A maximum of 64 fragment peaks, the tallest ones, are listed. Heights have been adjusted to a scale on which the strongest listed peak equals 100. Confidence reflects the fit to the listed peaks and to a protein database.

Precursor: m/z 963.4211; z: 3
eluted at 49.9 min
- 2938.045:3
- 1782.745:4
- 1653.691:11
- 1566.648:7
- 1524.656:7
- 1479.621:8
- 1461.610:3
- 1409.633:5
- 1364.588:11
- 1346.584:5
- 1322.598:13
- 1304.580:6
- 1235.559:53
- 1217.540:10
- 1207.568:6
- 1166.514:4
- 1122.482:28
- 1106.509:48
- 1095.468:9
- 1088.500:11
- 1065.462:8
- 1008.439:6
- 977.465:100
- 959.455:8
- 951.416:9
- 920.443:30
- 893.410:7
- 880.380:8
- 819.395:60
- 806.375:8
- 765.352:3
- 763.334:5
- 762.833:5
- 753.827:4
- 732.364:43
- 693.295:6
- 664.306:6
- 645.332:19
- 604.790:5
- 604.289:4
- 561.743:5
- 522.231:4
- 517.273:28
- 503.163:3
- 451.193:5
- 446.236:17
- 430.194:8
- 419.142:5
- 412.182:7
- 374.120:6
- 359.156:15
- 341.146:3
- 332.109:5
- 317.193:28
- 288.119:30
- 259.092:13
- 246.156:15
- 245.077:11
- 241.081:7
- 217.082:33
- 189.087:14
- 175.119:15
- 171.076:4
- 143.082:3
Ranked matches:
#1 SEAAAPHTDAGGGLSSDEEEGTSSQAEAAR | 99%
Formula: C113H178N36O53 | Calculated monoisotopic mass: 2887.2340 Da | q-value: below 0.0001 | Precursor neutral mass: 2887.241 Da | Stretches of unproven order: S1-E2, P6-H7
Matched peaks: int AA = 143.08 | y1 = 175.12 | a2 = 189.09 | b2 = 217.08 | int EE-H2O = 241.08 | int DE = 245.08 | y2 = 246.16 | int EE = 259.09 | b3 = 288.12 | y3 = 317.19 | int SDE = 332.11 | b4-H2O = 341.15 | b4 = 359.16 | int DEE = 374.12 | b5-H2O = 412.18 | int SSDE = 419.14 | b5 = 430.19 | y4 = 446.24 | int PHTD = 451.19 | int DEEE = 503.16 | y5 = 517.27 | int PHTDA = 522.23 | b13²⁺ = 561.74 | y6 = 645.33 | b7 = 664.31 | y7 = 732.36 | b17-H2O²⁺ = 753.83 | b17²⁺ = 762.83 | b17²⁺ 13C = 763.33 | b8 = 765.35 | y8 = 819.40 | b9 = 880.38 | y9 = 920.44 | b10 = 951.42 | y10-H2O = 959.46 | y10 = 977.47 | b11 = 1008.44 | b12 = 1065.46 | y11-H2O = 1088.50 | y11 = 1106.51 | b13 = 1122.48 | a14 = 1207.57 | b14 = 1235.56 | b15-H2O = 1304.58 | b15 = 1322.60 | y13-H2O = 1346.58 | y13 = 1364.59 | b16 = 1409.63 | y14-H2O = 1461.61 | y14 = 1479.62 | b17 = 1524.66 | y15 = 1566.65 | b18 = 1653.69 | b19 = 1782.75

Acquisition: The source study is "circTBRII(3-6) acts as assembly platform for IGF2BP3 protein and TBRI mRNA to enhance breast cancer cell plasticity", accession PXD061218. The biological source of the sample is Homo sapiens. The sample: strain: MDA-MB-231; material: cell lysate; extract: RNA pull-down with biotinylated antisense probe, on-bead tryptic digest. Digestion enzyme: trypsin. Tandem mass spectra were obtained on Orbitrap Exploris 480 by means of HCD fragmentation.